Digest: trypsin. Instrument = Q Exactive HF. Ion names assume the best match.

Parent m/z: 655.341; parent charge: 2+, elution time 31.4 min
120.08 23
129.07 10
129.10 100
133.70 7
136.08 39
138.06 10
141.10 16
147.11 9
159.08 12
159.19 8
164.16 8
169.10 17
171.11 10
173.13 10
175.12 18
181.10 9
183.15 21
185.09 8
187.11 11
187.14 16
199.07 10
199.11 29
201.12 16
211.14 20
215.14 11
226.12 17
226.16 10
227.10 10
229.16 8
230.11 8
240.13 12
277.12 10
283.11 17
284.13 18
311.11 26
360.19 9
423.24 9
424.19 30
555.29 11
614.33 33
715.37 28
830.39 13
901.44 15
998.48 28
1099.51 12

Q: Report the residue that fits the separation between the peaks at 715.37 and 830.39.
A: Here the gap is 115.02, a match for aspartate (D) with its residue mass of 115.03.

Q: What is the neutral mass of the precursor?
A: 1308.667 Da, the result of (m/z minus 1.00728) times 2.

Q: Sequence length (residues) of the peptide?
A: Residue count: 13.

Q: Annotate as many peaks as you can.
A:
- 175.12: y1 +R
- 614.33: y6
- 715.37: y7 +T
- 830.39: y8 +D
- 901.44: y9 +A
- 998.48: y10 +P
- 211.14: b2 +LP
- 183.15: a2
- 284.13: internal-PAD

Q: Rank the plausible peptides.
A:
1) LPTPADTPSGTPR | 99%